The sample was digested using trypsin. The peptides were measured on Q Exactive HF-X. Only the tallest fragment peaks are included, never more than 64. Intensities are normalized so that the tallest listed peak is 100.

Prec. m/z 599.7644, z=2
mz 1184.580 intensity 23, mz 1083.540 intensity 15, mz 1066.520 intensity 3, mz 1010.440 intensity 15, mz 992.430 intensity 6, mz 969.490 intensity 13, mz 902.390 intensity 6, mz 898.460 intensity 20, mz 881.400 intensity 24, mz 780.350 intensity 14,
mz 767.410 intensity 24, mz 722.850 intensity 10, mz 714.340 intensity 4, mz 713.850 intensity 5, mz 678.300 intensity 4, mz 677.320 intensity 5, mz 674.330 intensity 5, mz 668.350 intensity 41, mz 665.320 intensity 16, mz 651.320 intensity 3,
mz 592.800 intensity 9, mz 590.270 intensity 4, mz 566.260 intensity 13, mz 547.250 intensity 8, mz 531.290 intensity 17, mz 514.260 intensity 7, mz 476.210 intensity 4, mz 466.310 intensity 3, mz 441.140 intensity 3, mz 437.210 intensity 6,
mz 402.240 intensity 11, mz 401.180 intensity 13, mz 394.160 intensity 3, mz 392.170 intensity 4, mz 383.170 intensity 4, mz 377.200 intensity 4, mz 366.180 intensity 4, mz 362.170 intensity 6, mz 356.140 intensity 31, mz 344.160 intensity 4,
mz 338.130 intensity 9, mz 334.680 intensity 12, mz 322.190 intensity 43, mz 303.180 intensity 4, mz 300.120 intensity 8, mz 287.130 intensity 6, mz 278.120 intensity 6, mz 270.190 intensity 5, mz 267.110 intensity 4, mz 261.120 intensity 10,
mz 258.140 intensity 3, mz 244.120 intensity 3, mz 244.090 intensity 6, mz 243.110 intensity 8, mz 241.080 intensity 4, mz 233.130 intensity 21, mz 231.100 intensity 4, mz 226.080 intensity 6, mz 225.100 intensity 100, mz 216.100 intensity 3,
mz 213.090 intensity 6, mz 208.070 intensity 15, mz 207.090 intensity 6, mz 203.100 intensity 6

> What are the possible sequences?
STETDVEDFR (prob. 0.99)

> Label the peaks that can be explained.
322.19 is y2, 437.21 is y3, 566.26 is y4, 665.32 is y5, 780.35 is y6, 881.40 is y7, 1010.44 is y8, 992.43 is y8-H2O, 547.25 is y9-H2O++, 300.12 is b3-H2O

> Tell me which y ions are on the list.
y2, y3, y4, y5, y6, y7 and y8.

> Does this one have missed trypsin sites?
No site was missed.

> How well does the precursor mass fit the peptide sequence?
Error -0.6 ppm vs. calculated m/z 599.7648.

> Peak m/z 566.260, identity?
What appears at m/z 566.260 is y4, namely the last 4 residues (EDFR), charge 1+.